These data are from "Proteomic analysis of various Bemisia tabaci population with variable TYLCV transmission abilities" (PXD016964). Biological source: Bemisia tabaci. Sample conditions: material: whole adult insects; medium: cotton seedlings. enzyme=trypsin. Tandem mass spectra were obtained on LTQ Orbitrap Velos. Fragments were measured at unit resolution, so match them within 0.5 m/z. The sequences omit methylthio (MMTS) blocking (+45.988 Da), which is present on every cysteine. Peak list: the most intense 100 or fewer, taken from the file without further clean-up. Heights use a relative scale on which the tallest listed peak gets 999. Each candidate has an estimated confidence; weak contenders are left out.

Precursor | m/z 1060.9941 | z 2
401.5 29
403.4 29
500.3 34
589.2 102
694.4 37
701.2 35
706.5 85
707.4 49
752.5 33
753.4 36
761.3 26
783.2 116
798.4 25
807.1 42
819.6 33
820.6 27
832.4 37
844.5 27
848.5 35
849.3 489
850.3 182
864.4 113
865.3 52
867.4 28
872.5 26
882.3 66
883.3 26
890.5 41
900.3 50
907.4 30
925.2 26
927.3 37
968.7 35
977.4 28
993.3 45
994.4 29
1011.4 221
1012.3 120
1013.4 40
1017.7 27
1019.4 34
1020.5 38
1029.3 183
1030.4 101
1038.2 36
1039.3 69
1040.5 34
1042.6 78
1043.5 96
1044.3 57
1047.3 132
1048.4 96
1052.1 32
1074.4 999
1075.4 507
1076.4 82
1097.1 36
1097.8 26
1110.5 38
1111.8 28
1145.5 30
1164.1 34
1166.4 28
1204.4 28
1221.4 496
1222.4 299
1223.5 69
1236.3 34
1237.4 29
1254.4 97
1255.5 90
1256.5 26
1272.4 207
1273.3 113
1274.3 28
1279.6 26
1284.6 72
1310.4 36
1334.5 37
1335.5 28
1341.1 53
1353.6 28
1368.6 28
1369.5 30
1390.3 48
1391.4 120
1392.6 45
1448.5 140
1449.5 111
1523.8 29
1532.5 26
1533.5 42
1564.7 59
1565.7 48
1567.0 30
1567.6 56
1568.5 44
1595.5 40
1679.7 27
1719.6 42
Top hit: YSSSTFGGLFPQPYWNNR
Est. probability: 0.99
Monoisotopic mass: 2119.9752 Da
Precursor error: -0.7 ppm
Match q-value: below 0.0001
Protein match: Uncharacterized protein (BEMITA_LOCUS6251, A0A9P0C9S8)
Organism: Bemisia tabaci
Measured neutral mass: 2119.974 Da
Peak assignments: {"1074.4": "y8", "1075.4": "y8+i", "1221.4": "y9", "849.3": "y6", "1222.4": "y9+i", "1272.4": "b12", "1029.3": "b10-H2O", "850.3": "y6+i", "1448.5": "y12", "1047.3": "b10", "1391.4": "y11", "1273.3": "b12+i", "1449.5": "y12+i", "589.2": "y4", "1030.4": "b10-H2O+i", "1254.4": "b12-H2O", "1048.4": "b10+i", "882.3": "b9-H2O", "900.3": "b9", "1595.5": "y13", "1334.5": "y10", "1369.5": "b13", "1335.5": "y10+i", "1204.4": "y9-NH3", "977.4": "y7", "1679.7": "y14-NH3", "883.3": "b9-H2O+i", "1532.5": "b14"}